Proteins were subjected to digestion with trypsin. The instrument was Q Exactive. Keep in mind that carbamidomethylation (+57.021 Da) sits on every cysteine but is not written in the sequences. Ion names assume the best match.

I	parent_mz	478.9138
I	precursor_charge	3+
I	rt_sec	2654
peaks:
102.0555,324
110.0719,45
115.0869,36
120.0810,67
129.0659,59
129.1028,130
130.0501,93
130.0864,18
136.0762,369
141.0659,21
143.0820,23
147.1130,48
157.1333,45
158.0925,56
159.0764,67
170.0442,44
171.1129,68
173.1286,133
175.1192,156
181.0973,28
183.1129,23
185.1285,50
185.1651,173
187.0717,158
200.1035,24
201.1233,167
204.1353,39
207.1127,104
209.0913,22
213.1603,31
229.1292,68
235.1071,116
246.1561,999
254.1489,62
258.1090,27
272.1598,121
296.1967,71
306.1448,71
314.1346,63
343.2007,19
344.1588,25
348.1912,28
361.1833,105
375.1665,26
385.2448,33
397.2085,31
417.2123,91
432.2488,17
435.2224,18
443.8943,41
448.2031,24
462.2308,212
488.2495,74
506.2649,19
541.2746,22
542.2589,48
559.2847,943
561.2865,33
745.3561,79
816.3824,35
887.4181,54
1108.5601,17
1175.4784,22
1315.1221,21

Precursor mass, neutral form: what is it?
With 1.00728 as the proton mass, (m/z − 1.00728) × 3 = 1433.720 Da.

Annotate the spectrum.
m/z 246.1561: y2
m/z 559.2847: y5
m/z 136.0762: imm. Y
m/z 102.0555: imm. E
m/z 462.2308: y4
m/z 201.1233: b2
m/z 187.0717: internal-GE
m/z 175.1192: y1
m/z 173.1286: a2
m/z 272.1598: internal-SLA
m/z 235.1071: internal-AY
m/z 361.1833: y3
m/z 207.1127: internal-AY-CO
m/z 296.1967: b3-H2O
m/z 306.1448: internal-AYA
m/z 229.1292: y2-NH3
m/z 159.0764: internal-GE-CO
m/z 314.1346: internal-PTD
m/z 254.1489: internal-SLA-H2O
m/z 129.0659: internal-AG
m/z 158.0925: y1-NH3
m/z 887.4181: y9
m/z 185.1285: internal-LA
m/z 542.2589: y5-NH3
m/z 157.1333: internal-LA-CO
m/z 115.0869: internal-AA-CO
m/z 816.3824: y8
m/z 385.2448: b4
m/z 348.1912: internal-LAY
m/z 181.0973: y3 2+
m/z 258.1090: internal-AGE
m/z 344.1588: y3-NH3
m/z 200.1035: internal-AAG
m/z 183.1129: b2-H2O
m/z 143.0820: internal-AA
m/z 541.2746: y5-H2O
m/z 435.2224: internal-SLAY

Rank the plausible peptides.
* ISLAYAAGEPTDAR: 99%